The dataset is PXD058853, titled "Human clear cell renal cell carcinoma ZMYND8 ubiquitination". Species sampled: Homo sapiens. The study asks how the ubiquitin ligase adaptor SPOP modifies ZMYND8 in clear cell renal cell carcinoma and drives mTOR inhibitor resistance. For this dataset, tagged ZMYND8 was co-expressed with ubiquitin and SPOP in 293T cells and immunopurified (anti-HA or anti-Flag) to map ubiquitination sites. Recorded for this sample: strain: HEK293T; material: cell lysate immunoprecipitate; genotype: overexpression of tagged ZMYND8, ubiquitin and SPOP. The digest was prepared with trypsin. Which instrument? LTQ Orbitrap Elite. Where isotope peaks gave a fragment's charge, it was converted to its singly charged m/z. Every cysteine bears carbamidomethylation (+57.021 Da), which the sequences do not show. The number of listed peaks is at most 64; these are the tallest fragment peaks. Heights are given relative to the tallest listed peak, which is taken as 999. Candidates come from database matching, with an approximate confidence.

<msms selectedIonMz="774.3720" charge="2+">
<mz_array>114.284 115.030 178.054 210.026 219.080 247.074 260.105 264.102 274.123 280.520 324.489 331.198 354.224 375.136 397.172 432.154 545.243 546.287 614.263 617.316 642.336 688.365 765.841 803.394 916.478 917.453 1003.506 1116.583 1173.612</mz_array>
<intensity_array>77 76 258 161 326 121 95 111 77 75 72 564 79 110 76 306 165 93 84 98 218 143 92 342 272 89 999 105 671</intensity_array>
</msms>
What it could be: {"DMQGLSLDAASQPSK": "99%"}
Modifications: none; Formula: C63H106N18O25S; Theoretical neutral mass: 1546.7297 Da; Mass error: -0.2 ppm; Matched intensity: 79%; Bond coverage: 10 of 14; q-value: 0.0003; Protein: Multivesicular body subunit 12A (MVB12A, Q96EY5); Protein positions: 165-179; Organism: Homo sapiens; Neutral mass: 1546.729 Da; Order taken from the database: D1-M2, S11-Q12, P13-K15
Annotation: a2 = 219.080; b2 = 247.074; MQ internal = 260.105; y3 = 331.198; b3 = 375.136; b4 = 432.154; b5 = 545.243; y5 = 546.287; b6-H2O = 614.263; y6 = 617.316; y13-H2O^2 = 642.336; y7 = 688.365; y8 = 803.394; y9 = 916.478; y10 = 1003.506; y11 = 1116.583; y12 = 1173.612